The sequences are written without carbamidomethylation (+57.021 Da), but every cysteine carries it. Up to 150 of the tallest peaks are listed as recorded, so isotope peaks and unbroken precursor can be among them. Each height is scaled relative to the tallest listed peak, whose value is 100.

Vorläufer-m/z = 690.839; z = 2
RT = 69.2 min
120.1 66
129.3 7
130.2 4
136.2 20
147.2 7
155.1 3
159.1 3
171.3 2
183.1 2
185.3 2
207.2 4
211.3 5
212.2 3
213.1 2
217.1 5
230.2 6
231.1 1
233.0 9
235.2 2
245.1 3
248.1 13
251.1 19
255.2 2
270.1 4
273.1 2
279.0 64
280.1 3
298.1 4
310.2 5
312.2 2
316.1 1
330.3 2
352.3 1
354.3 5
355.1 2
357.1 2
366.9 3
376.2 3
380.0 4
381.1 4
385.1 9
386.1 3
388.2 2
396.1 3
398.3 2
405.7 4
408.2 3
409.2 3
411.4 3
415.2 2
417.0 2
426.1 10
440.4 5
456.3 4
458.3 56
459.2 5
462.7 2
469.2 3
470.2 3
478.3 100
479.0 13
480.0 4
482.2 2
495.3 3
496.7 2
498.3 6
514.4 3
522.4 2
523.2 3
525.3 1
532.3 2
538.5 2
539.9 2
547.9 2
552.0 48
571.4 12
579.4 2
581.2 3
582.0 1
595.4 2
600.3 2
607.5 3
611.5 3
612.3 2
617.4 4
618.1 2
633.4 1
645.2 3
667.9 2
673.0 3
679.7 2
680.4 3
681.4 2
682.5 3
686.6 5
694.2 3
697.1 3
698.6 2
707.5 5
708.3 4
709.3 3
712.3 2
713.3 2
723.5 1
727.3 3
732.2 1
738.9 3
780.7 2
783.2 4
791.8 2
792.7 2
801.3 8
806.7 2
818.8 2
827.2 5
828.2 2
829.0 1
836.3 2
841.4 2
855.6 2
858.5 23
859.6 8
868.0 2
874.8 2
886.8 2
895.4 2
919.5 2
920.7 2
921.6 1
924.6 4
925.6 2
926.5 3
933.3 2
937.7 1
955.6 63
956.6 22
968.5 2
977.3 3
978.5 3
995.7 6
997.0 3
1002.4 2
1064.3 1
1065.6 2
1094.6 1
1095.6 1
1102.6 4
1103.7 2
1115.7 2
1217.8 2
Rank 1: YDFPGDDIPITK
Match confidence: 99%
Molecular formula: C64H93N13O21
Calculated mass: 1379.6609 Da
Bond coverage: 7 of 11
Organism: Methylorubrum extorquens
Observed mass: 1379.663 Da
Peak annotations:
imm(F) 120.1
y1 147.2
y2-H2O 230.2
y2 248.1
a2 251.1
b2 279.0
a3 398.3
b3-H2O 408.2
b3 426.1
y4 458.3
y4 isotope 459.2
y9++ 478.3
b4 523.2
y10++ 552.0
y5 571.4
y8 858.5
y8 isotope 859.6
y9 955.6
y9 isotope 956.6
y10 1102.6
y10 isotope 1103.7

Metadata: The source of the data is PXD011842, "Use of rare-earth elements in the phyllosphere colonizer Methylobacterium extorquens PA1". The origin of the sample is Methylorubrum extorquens PA1. The sample: strain: PA1; material: bacterial cells. Protein cleavage by trypsin. Note that the data were acquired on Orbitrap Fusion with HCD fragmentation. Fragments were measured at unit resolution, so match them within 0.5 m/z.